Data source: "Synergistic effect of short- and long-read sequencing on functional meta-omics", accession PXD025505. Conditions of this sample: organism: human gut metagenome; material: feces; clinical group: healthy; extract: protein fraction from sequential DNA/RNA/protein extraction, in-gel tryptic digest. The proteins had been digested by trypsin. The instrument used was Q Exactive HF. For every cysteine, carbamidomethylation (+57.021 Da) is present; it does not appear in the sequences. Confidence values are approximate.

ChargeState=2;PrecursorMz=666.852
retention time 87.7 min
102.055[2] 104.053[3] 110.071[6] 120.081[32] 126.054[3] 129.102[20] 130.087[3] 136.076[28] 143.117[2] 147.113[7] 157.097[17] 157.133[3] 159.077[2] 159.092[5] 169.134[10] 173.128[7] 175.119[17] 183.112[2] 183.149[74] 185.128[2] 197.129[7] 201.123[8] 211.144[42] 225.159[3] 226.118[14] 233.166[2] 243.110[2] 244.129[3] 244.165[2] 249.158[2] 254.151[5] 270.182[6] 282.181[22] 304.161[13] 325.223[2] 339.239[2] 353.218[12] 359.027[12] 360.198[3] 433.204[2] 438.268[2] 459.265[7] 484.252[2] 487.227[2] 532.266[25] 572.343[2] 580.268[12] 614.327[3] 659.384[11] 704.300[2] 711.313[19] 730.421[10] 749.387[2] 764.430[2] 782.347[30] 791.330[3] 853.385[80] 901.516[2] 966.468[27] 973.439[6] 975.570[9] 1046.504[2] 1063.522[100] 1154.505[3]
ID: GVIPLAAMFEER - very high, 99%
Calculated monoisotopic mass: 1331.6908 Da
Backbone bonds with an ion: 10 of 11
Order not fixed by the main ion series: G1-V2
Fragment assignments:
ion	m/z
y1+	175.12
y2+	304.16
y3+	433.20
y4+	580.27
y5+	711.31
y6+	782.35
y7+	853.39
y8+	966.47
y9+	1063.52
y9++	532.27
b2+	157.10
b3+	270.18
y9-NH3+	1046.50
a2+	129.10
internal LA-CO	157.13
internal IP-CO	183.15
internal LA	185.13
internal IP	211.14
internal PLA	282.18
internal PLAA	353.22
immonium E	102.06
immonium M	104.05
immonium F	120.08